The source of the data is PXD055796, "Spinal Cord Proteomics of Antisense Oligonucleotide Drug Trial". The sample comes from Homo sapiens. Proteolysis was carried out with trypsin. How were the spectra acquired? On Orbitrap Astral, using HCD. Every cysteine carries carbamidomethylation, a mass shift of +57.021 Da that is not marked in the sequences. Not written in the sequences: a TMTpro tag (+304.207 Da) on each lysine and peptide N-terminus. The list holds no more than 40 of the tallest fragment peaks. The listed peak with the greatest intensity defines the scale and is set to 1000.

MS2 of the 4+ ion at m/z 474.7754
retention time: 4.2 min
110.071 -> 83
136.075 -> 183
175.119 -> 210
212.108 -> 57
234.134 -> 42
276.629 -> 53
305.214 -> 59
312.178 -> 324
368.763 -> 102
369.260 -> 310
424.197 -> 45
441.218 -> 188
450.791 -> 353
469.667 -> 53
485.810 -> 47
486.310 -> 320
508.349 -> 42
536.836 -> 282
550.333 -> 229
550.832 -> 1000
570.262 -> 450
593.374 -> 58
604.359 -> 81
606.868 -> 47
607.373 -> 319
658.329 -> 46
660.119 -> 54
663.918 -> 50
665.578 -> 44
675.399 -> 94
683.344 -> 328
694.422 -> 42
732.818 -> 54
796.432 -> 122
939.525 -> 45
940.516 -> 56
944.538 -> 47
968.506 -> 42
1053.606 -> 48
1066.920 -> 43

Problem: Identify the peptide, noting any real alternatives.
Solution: {"KYAELLEEHR": "secure"}

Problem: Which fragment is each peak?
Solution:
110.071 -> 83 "immonium H"
136.075 -> 183 "immonium Y"
175.119 -> 210 "y1"
212.108 -> 57 "y3-H2O++"
234.134 -> 42 "unknown"
276.629 -> 53 "y4-H2O++"
305.214 -> 59 "cleaved tag"
312.178 -> 324 "y2"
368.763 -> 102 "unknown"
369.260 -> 310 "b1++"
424.197 -> 45 "y3-NH3"
441.218 -> 188 "y3"
450.791 -> 353 "b2++"
469.667 -> 53 "unknown"
485.810 -> 47 "unknown"
486.310 -> 320 "b3++"
508.349 -> 42 "unknown"
536.836 -> 282 "unknown"
550.333 -> 229 "unknown"
550.832 -> 1000 "b4++"
570.262 -> 450 "y4"
593.374 -> 58 "unknown"
604.359 -> 81 "unknown"
606.868 -> 47 "unknown"
607.373 -> 319 "b5++"
658.329 -> 46 "unknown"
660.119 -> 54 "unknown"
663.918 -> 50 "b6++"
665.578 -> 44 "unknown"
675.399 -> 94 "unknown"
683.344 -> 328 "y5"
694.422 -> 42 "unknown"
732.818 -> 54 "unknown"
796.432 -> 122 "y6"
939.525 -> 45 "unknown"
940.516 -> 56 "unknown"
944.538 -> 47 "unknown"
968.506 -> 42 "unknown"
1053.606 -> 48 "unknown"
1066.920 -> 43 "unknown"

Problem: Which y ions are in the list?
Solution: y1, y2, y3, y4, y5 and y6.